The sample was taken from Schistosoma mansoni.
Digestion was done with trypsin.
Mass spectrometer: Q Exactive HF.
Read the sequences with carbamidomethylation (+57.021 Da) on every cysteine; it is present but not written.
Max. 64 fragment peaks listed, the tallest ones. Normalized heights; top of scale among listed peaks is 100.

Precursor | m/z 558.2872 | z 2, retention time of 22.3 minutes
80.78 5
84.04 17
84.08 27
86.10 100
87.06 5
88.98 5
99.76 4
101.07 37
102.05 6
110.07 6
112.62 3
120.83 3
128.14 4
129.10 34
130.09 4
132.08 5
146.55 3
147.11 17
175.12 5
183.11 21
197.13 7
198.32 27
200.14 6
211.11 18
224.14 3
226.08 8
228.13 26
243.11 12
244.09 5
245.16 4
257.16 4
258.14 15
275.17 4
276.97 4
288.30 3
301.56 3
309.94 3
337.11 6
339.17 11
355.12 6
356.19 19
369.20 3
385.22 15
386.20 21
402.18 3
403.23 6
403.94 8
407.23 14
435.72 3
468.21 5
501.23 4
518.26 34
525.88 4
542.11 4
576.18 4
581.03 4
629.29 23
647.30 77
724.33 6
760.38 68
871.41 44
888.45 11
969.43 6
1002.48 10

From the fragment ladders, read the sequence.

The precursor's neutral mass is 1114.560 Da, given m/z 558.2872 and charge 2+.

y series from the C-terminal end, starting value H2O + H+ (19.018):
y1 147.11: +128.09 = K
y2 275.17: +128.06 = Q
y3 403.23: +128.06 = Q
y4 518.26: +115.03 = D
y5 647.30: +129.04 = E
y6 760.38: +113.08 = L/I
y7 888.45: +128.07 = Q
y8 1002.48: +114.03 = N
MH+ - last y ion: 113.09 = L/I

b series, reading in from the N-terminus, initial value a proton (1.007):
b2 228.13: +227.12 = a gap (could be A + R, or L/I + N, or Q + V, in either order)
b3 356.19: +128.06 = Q

Matched peptide: LNQLEDQQK. Calculated mass: 1114.562 Da. The mass differences alone cannot distinguish L from I.

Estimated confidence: 0.99
Ions assigned: 147.11 y1 +K; 275.17 y2 +Q; 403.23 y3 +Q; 518.26 y4 +D; 647.30 y5 +E; 760.38 y6 +L; 888.45 y7 +Q; 1002.48 y8 +N; 228.13 b2 +LN; 356.19 b3 +Q; 129.10 y1-H2O; 130.09 y1-NH3; 257.16 y2-H2O; 258.14 y2-NH3; 385.22 y3-H2O; 386.20 y3-NH3; 501.23 y4-NH3; 629.29 y5-H2O; 871.41 y7-NH3; 435.72 y7-H2O^2; 211.11 b2-NH3; 339.17 b3-NH3; 200.14 a2; 243.11 int. NQ; 244.09 int. DQ; 84.04 Imm-E-H2O; 84.08 Imm-K-NH3; 86.10 Imm-L/I; 87.06 Imm-N; 101.07 Imm-Q; 102.05 Imm-E